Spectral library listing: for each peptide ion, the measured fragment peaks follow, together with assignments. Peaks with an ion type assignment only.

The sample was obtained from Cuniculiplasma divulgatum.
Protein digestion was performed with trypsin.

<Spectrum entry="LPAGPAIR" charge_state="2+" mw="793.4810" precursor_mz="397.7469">
<mz_values>183.1464 341.2031 359.2364 456.2886 584.3532</mz_values>
<intensity_values>68 999 52 93 674</intensity_values>
<assignment>"a2" "y7++" "y3" "y4" "y6"</assignment>
</Spectrum>
Match confidence: confident

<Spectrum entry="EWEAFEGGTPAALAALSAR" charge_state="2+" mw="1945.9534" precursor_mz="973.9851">
<mz_values>343.1959 446.2701 470.7799 516.2052 517.3087 588.3453 645.2686 663.2782 701.4316 772.4719 792.3222 940.5612 1007.4211 1041.6128 1155.6537 1284.6910 1431.7662 1946.9636</mz_values>
<intensity_values>111 193 234 121 395 294 124 224 221 149 260 999 180 122 722 306 229 437</intensity_values>
<assignment>"AALS internal" "y4" "y10++" "b4" "y5" "y6" "b5-H2O" "b5" "y7" "y8" "b6" "y10" "b9" "y11" "y13" "y14" "y15" "precursor"</assignment>
</Spectrum>
Match confidence: confident